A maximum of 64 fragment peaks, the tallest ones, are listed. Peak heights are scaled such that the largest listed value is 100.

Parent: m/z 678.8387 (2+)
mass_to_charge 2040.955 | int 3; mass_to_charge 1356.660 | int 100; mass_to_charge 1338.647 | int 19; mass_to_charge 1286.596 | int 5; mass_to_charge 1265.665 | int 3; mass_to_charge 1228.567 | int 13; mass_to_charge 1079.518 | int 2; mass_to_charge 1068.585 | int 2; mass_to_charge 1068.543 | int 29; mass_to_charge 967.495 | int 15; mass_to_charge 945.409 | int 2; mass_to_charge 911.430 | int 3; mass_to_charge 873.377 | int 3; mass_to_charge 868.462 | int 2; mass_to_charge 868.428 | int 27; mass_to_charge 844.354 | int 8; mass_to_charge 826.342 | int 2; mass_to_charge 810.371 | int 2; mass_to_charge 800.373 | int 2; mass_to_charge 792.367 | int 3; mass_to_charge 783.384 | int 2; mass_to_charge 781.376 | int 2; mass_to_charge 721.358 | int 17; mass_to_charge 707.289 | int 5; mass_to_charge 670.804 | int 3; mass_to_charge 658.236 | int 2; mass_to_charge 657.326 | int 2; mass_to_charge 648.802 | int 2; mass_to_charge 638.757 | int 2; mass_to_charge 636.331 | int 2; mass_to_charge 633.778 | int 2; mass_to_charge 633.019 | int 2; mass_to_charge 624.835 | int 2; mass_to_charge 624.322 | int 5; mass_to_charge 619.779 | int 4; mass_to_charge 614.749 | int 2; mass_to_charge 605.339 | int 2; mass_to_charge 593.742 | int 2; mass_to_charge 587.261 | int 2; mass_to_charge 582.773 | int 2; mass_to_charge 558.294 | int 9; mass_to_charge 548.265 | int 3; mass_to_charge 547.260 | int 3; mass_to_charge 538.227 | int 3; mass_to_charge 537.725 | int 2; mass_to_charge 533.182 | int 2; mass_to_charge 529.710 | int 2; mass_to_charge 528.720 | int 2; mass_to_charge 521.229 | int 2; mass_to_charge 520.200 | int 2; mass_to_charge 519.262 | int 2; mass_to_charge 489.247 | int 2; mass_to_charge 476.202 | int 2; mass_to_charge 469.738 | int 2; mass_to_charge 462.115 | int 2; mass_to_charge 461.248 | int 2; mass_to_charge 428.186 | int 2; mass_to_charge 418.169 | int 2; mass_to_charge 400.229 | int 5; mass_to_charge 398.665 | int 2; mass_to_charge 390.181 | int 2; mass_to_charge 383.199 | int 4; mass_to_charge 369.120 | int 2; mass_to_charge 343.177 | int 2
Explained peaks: 400.229 -> y3+ +PQR, 558.294 -> y5+ +SA, 721.358 -> y6+ +Y, 868.428 -> y7+ +F, 967.495 -> y8+ +V, 1068.543 -> y9+ +T, 1228.567 -> y10+ +C(cam), 390.181 -> b3+ +KC(cam)T, 489.247 -> b4+ +V, 383.199 -> y3-NH3+, 781.376 -> b6-H2O+, 582.773 -> b10-H2O++, 1356.660 -> prec+
Match: KC(cam)TVFYSAPQR
Match confidence: firm
Modified residues: carbamidomethylation on C2; Formula: C60H93N17O17S; Theoretical neutral mass: 1355.6656 Da; Precursor mass error: -2.0 ppm; Protein match: Complement C4B (Chido/Rodgers blood group) (c4b, A0A8D0CMF4); Order not fixed by the main ion series: S7-A8, P9-R11

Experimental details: Protein cleavage by trypsin. Data were collected on timsTOF Pro.